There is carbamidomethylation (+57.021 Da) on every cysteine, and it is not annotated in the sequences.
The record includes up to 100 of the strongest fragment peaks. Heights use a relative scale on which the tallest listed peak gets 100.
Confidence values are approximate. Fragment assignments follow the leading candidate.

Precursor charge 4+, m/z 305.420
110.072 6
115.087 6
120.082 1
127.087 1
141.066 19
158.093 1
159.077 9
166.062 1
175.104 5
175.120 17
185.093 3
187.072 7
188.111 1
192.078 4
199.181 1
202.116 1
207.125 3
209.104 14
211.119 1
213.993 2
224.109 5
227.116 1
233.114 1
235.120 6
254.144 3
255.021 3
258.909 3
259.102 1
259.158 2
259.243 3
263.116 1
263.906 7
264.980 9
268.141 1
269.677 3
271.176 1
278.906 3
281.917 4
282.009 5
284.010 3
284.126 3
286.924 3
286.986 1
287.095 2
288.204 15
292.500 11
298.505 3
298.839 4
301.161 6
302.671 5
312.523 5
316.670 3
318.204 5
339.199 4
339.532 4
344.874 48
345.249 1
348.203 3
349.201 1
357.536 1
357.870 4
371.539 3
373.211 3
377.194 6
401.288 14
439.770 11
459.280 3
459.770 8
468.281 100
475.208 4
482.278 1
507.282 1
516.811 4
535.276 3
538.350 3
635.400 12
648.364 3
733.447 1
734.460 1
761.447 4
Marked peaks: 110.072 (imm(H)); 158.093 (y1-NH3); 159.077 (a2); 175.120 (y1); 187.072 (b2); 207.125 (internal-PH-CO); 235.120 (internal-PH); 258.909 (y9++++); 259.158 (y9++++ M+1); 269.677 (y4++); 271.176 (y2-NH3); 284.126 (b3); 288.204 (y2); 301.161 (internal-GSR); 312.523 (y8+++); 318.204 (y5++); 344.874 (y9+++); 348.203 (internal-PHL); 401.288 (y3); 439.770 (y7++); 459.280 (y8-H2O++); 459.770 (y8-NH3++); 468.281 (y8++); 516.811 (y9++); 538.350 (y4); 635.400 (y5)
Interpretation: ADPGSRPHLIR
Confidence: very likely, 90%
PTMs: none; Formula: C52H87N19O15; Monoisotopic mass: 1217.6629 Da; Matched intensity: 61%; Bonds covered: 8 of 10; Protein match: Myelin basic protein (MBP, P02686); Position in protein: 83-93; Observed mass: 1217.651 Da; Order taken from the database: A1-D2, S5-R6

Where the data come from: Species: Homo sapiens. Method used for fragmentation: HCD.